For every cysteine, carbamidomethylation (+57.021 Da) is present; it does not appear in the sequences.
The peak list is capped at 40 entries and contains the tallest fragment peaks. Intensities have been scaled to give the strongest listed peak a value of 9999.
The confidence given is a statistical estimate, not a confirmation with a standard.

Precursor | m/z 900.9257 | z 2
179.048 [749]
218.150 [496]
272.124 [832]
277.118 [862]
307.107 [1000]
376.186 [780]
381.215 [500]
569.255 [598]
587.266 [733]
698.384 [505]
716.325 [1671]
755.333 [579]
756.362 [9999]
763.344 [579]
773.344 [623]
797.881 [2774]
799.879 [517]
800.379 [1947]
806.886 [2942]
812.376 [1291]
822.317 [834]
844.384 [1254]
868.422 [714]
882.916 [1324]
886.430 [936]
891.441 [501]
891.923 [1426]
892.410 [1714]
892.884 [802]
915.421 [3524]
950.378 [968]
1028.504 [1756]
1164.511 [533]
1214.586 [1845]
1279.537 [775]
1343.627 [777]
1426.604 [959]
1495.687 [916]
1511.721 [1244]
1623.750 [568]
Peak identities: [(218.150, "y2"), (381.215, "y3"), (716.325, "y6"), (844.384, "y7"), (915.421, "y8"), (1028.504, "y9"), (1214.586, "y10"), (1343.627, "y11"), (1511.721, "y13"), (756.362, "y13^2"), (806.886, "y14^2"), (587.266, "b6"), (773.344, "b7"), (886.430, "b8"), (797.881, "y14-H2O^2"), (272.124, "b3-H2O"), (569.255, "b6-H2O"), (755.333, "b7-H2O"), (868.422, "b8-H2O"), (891.923, "prec-H2O^2"), (892.410, "prec-NH3^2")]
Assignment: TSTPAEWIAQGDYYAK
Probability correct: 99%
Also possible: none found
Modifications: none
Precursor error: +0.1 ppm
Explained intensity: 69%
Measured neutral mass: 1799.837 Da

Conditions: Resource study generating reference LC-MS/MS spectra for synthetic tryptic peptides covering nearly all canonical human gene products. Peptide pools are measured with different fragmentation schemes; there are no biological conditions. Sample details: run type: standard. The experiment used HCD for fragmentation. Origin: chemical peptide synthesis.